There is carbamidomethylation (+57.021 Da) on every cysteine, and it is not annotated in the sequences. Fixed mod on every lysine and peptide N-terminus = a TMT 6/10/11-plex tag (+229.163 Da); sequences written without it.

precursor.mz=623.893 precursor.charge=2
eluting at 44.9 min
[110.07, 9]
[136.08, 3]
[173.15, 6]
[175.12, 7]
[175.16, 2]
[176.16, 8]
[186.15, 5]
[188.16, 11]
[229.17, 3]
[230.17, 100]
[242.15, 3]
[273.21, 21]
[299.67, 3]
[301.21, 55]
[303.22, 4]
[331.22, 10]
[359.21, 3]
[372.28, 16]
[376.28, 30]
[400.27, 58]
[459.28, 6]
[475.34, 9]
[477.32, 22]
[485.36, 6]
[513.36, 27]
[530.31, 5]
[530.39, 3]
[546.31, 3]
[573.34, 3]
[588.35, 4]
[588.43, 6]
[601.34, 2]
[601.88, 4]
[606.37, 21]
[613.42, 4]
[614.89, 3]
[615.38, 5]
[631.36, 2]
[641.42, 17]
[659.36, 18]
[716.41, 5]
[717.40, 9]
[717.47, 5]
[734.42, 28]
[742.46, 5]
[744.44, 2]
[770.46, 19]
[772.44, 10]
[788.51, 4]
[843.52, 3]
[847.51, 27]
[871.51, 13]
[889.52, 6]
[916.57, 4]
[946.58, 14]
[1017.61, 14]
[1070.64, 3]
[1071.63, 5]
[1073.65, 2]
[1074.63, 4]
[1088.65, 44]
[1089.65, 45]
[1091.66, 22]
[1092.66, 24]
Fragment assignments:
376.28  y1 +K
477.32  y2 +T
606.37  y3 +E
734.42  y4 +Q
847.51  y5 +I
946.58  y6 +V
301.21  b1 +A
400.27  b2 +V
513.36  b3 +I
641.42  b4 +Q
770.46  b5 +E
871.51  b6 +T
588.35  y3-H2O
716.41  y4-H2O
717.40  y4-NH3
273.21  a1
372.28  a2
485.36  a3
613.42  a4
742.46  a5
843.52  a6
614.89  p-H2O 2+
615.38  p-NH3 2+
242.15  int. IQ
230.17  cleaved tag
Peptide: AVIQETK (secure, 98%)
PTMs: only the fixed ones; Elemental formula: C50[13C]8H101N11[15N]2O16; Explained intensity: 61%; Bonds covered: 6 of 6; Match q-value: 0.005

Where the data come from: The sample under study is from Drosophila melanogaster. Recorded for this sample: material: embryos; time: 18-24 h after egg laying; extract: anti-HA immunoprecipitation; mixed conditions: BRWD3-HA IP and Oregon-R control IP, 3 replicates each. The proteins were cleaved with trypsin. Note that the data were acquired on Orbitrap Fusion with HCD fragmentation.